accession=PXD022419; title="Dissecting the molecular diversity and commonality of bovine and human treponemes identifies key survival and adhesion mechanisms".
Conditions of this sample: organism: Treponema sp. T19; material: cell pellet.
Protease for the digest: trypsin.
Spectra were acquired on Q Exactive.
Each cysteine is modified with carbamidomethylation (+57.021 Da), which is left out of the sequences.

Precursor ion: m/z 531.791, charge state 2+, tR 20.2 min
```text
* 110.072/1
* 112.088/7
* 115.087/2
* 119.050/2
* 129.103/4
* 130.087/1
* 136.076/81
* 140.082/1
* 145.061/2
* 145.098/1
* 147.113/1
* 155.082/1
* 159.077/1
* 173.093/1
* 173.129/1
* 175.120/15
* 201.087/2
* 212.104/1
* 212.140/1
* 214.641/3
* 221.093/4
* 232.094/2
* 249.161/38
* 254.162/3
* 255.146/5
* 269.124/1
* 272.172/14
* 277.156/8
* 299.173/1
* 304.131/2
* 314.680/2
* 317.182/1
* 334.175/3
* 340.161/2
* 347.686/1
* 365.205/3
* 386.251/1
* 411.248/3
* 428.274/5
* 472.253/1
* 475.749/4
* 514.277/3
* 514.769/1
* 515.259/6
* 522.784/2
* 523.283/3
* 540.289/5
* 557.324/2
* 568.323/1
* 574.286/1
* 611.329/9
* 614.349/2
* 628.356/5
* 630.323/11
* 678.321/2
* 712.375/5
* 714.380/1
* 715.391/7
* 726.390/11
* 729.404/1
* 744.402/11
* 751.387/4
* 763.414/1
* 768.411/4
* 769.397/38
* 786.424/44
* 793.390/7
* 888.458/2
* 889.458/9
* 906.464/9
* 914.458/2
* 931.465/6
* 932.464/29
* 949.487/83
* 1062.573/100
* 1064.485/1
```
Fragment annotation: 175.120 = y1+ +R | 272.172 = y2+ +P | 428.274 = y3+ +R | 557.324 = y4+ +E | 628.356 = y5+ +A | 314.680 = y5++ | 729.404 = y6+ +T | 365.205 = y6++ | 786.424 = y7+ +G | 949.487 = y8+ +Y | 277.156 = b2+ +IY | 334.175 = b3+ +G | 888.458 = b8+ | 254.162 = y2-H2O+ | 255.146 = y2-NH3+ | 411.248 = y3-NH3+ | 540.289 = y4-NH3+ | 611.329 = y5-NH3+ | 712.375 = y6-NH3+ | 768.411 = y7-H2O+ | 769.397 = y7-NH3+ | 932.464 = y8-NH3+ | 249.161 = a2+ | 522.784 = p-H2O++ | 523.283 = p-NH3++ | 1062.573 = p+ | 145.098 = internal TA-CO | 155.082 = internal TA-H2O | 159.077 = internal GT | 173.093 = internal TA | 201.087 = internal AE | 221.093 = internal YG | 112.088 = immonium R-NH3 | 136.076 = immonium Y
Potential peptides:
* IYGTAERPR: 99%
Mods: none; Formula: C46H75N15O14; Explained intensity: 79%; Bonds covered: 8 of 8; Protein match: Large ribosomal subunit protein uL18 (rplR, A0AA87NSZ9); Location: 23-31; Measured neutral mass: 1061.567 Da; Stretches of unproven order: none